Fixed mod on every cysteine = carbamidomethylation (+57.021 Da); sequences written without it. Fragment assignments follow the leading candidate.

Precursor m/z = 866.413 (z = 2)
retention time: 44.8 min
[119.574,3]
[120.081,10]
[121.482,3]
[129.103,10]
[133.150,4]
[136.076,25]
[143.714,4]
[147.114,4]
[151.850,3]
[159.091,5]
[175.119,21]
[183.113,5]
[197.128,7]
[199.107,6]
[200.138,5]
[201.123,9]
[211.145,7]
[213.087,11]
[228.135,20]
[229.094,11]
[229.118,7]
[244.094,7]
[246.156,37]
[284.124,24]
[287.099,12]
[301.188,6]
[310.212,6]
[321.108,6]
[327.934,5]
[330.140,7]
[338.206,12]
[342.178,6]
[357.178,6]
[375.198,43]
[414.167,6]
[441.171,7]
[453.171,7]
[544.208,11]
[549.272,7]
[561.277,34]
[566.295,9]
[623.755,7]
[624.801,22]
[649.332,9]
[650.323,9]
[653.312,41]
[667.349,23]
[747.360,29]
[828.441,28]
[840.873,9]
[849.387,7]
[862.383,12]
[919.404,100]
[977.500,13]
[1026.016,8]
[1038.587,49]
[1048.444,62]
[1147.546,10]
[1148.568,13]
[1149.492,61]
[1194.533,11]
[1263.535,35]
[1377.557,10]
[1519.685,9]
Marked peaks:
mz,ion
175.12,y(1)
246.16,y(2)
375.20,y(3)
561.28,y(4)
747.36,y(5)
862.38,y(6)
919.40,y(7)
1048.44,y(8)
1149.49,y(9)
1263.54,y(10)
623.76,y(10)-NH3²⁺
338.21,b(3)-NH3
566.30,b(5)-NH3
200.14,int(IN-CO)
228.14,int(IN)
229.09,int(NN)
330.14,int(NNT)
342.18,int(INN)
159.09,imm W
Possible peptides:
1) QIINNTEGDWWEAR: good, 90%
Modified residues: none
Theoretical neutral mass: 1730.8012 Da
Matched intensity: 51%
Bonds covered: 10 of 13
From protein: Tyrosine-protein kinase Yes (YES1, P07947)
Observed mass: 1730.811 Da
Order not fixed by the main ion series: Q1-N4

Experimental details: The sample was sourced from Homo sapiens. Sample conditions: run type: fraction series; strain: Hep3B; material: cells; health: hepatocellular carcinoma; method: Q Exactive, data-dependent LC-MS/MS; fraction: fraction 4. Ion dissociation was performed by HCD.